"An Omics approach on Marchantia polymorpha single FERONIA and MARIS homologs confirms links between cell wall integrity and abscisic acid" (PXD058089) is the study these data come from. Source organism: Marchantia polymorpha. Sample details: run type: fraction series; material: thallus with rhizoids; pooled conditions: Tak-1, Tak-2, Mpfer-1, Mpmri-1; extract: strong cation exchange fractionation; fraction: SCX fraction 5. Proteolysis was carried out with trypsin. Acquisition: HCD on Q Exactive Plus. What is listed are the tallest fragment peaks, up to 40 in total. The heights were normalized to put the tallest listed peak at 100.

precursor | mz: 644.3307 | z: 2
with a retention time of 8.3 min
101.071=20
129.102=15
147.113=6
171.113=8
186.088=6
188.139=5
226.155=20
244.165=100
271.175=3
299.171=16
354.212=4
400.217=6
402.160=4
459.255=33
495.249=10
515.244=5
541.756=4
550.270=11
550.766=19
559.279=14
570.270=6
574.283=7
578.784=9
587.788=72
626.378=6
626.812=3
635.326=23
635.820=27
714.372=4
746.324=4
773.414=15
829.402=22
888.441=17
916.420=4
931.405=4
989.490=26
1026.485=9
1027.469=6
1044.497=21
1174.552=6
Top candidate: IGQTDKADSQPK
Est. probability: 99%
PTMs: none
Chemical formula: C53H90N16O21
Calculated mass: 1286.6466 Da
Mass error: +0.2 ppm
Backbone bonds with an ion: 9 of 11
Organism: Marchantia polymorpha
Measured neutral mass: 1286.647 Da
Labelled peaks:
- y1, 147.113
- y2, 244.165
- y4, 459.255
- y5, 574.283
- y7, 773.414
- y8, 888.441
- y9, 989.490
- y9 2+, 495.249
- y10 2+, 559.279
- y11 2+, 587.788
- b2, 171.113
- b3, 299.171
- b4, 400.217
- b5, 515.244
- b7, 714.372
- b8, 829.402
- b10, 1044.497
- y1-H2O, 129.102
- y2-H2O, 226.155
- y3-H2O, 354.212
- y10-H2O 2+, 550.270
- y10-NH3 2+, 550.766
- y11-H2O 2+, 578.784
- b10-H2O, 1026.485
- b10-NH3, 1027.469
- a3, 271.175
- parent-H2O 2+, 635.326
- parent-NH3 2+, 635.820
- internal GQ, 186.088
- internal GQTD, 402.160
- immonium Q, 101.071